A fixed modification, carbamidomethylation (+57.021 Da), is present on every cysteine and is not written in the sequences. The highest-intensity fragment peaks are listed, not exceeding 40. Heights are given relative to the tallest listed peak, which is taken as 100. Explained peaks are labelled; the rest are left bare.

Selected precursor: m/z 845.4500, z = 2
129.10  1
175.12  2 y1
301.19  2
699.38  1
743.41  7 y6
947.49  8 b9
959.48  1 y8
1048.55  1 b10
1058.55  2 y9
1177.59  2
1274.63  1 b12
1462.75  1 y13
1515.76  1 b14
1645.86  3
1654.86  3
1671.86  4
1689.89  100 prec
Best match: GR(+14.02)GFSIVTDTPELQR - probable
Monoisotopic mass: 1688.8846 Da
Backbone bonds with an ion: 7 of 14
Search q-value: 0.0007
Source protein: Isoform 2 of Nebulette (NEBL, O76041-2)
Location: 95-109
Observed mass: 1688.885 Da

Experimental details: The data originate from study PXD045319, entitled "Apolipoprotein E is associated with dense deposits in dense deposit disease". The sample was taken from Homo sapiens. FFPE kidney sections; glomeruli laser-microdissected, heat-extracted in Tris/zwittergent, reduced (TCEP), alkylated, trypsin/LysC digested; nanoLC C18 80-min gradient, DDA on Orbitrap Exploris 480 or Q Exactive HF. Digestion was done with trypsin.